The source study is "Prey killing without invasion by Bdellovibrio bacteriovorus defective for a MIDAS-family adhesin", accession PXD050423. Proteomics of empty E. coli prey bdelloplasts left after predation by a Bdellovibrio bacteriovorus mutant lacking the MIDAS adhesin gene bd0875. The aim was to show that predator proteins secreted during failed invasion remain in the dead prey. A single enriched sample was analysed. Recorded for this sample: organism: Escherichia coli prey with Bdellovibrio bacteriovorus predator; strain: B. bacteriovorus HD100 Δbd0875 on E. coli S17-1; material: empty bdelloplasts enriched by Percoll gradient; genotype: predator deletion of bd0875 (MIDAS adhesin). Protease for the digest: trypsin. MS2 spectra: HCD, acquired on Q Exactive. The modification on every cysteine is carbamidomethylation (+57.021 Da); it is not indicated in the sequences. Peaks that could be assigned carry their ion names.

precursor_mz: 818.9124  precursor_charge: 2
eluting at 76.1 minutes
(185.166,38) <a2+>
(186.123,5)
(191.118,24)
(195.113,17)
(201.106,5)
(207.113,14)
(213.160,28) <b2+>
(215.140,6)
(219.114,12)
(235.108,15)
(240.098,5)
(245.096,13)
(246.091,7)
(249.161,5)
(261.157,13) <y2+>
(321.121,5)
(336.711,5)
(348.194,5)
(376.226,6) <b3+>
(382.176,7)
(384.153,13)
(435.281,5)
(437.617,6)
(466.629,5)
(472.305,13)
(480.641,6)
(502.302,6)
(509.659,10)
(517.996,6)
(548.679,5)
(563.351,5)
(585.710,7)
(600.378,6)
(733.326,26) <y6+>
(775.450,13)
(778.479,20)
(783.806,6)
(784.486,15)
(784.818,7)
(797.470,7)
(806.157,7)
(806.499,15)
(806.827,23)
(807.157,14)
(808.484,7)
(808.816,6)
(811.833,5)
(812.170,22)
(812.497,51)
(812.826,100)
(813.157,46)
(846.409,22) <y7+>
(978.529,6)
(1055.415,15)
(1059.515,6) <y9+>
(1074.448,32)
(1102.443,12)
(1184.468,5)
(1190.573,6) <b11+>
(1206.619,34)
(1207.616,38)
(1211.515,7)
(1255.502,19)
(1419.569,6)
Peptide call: VLYAMNVLGNDWNK 99%
Modified residues: none | Molecular formula: C74H113N19O21S | Calculated mass: 1635.8079 Da | Precursor error: +1.4 ppm | Bond coverage: 7 of 13 | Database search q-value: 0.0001